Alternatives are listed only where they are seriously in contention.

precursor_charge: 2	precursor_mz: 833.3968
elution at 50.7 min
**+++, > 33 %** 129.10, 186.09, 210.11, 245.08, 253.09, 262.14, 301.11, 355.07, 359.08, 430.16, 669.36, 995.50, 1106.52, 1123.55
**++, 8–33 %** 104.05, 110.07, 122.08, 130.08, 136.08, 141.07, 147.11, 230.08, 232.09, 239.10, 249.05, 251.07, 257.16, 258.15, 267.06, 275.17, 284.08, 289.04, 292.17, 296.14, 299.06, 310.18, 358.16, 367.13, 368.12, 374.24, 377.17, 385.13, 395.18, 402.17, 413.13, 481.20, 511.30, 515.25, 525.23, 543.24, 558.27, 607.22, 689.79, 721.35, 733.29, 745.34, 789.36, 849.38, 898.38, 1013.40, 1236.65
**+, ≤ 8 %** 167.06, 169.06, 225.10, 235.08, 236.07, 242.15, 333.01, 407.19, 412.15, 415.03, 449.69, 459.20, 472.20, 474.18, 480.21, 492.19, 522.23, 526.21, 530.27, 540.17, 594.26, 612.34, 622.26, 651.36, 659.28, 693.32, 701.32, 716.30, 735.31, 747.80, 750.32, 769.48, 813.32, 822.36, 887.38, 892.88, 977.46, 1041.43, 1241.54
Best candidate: ANDELQYYGTHVQK
Conf.: 99%
Calculated mass: 1664.7794 Da
Mass error: -0.2 ppm
Intensity explained: 46%
Cleavages seen: 11 of 13
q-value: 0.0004
From protein: Chromosome undetermined scaffold_11, whole genome shotgun sequence (GSPATT00001149001, A0BIC4)
Location: 186-199
Neutral mass: 1664.779 Da
Ion assignments:
  147.11 y1+ +K
  275.17 y2+ +Q
  374.24 y3+ +V
  511.30 y4+ +H
  612.34 y5+ +T
  669.36 y6+ +G
  995.50 y8+ +YY
  1123.55 y9+ +Q
  1236.65 y10+ +L
  186.09 b2+ +AN
  301.11 b3+ +D
  430.16 b4+ +E
  543.24 b5+ +L
  129.10 y1-H2O+
  257.16 y2-H2O+
  258.15 y2-NH3+
  651.36 y6-H2O+
  1106.52 y9-NH3+
  789.36 y13-NH3++
  169.06 b2-NH3+
  284.08 b3-NH3+
  412.15 b4-H2O+
  413.13 b4-NH3+
  525.23 b5-H2O+
  526.21 b5-NH3+
  402.17 a4+
  515.25 a5+
  296.14 internal-GTH
  459.20 internal-YGTH
  472.20 internal-NDEL
  110.07 imm. H
  136.08 imm. Y

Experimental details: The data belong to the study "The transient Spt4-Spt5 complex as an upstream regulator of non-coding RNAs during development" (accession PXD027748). The biological source of the sample is Paramecium tetraurelia. Sample conditions: material: whole-cell extract; time: beginning of sexual cycle (meiosis); medium: WGP medium, then starved; extract: anti-FLAG immunoprecipitate. Digestion protease: trypsin. Acquired on Q Exactive.